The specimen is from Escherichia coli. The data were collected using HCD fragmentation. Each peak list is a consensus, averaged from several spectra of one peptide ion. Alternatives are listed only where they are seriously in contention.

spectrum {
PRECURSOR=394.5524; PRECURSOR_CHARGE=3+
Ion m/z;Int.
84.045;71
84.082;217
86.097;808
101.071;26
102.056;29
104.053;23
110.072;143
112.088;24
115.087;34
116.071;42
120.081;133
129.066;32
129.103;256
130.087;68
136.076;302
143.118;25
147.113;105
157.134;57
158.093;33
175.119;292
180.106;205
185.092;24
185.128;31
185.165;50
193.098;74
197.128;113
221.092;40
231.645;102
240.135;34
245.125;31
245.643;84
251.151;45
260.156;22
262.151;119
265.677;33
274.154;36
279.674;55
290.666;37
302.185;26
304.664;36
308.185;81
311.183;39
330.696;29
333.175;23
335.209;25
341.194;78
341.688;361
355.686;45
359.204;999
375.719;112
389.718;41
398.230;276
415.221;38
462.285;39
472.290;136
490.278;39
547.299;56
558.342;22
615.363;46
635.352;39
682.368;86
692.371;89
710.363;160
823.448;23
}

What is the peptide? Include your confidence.
* Q[-17.0265]KLHGYLPSR	very strong, 99%

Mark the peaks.
- a1, 84.045
- immonium K-NH3, 84.082
- immonium L/I, 86.097
- immonium H, 110.072
- immonium R-NH3, 112.088
- immonium Y, 136.076
- y1-NH3, 158.093
- y1, 175.119
- y3 2+, 180.106
- int PS, 185.092
- int GY-CO, 193.098
- int GY, 221.092
- b2, 240.135
- y2-NH3, 245.125
- b4 2+, 245.643
- int LH, 251.151
- y2, 262.151
- b5 2+, 274.154
- b3-H2O, 335.209
- y3-H2O, 341.194
- b6 2+, 355.686
- y3, 359.204
- y7 2+, 415.221
- a4, 462.285
- y4, 472.290
- b4, 490.278
- b5, 547.299
- y5, 635.352
- a6, 682.368
- y6, 692.371
- b6, 710.363
- b7, 823.448

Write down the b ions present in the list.
b2, b4, b5, b6 and b7.

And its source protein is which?
Pyruvate dehydrogenase E1 component (aceE, P0AFG8), residues 457 to 466.

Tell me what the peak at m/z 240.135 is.
You are looking at b2 at m/z 240.135, which corresponds to the first 2 residues (QK), charge 1+.

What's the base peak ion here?
m/z 359.204, ion y3, the last 3 residues (PSR), charge 1+.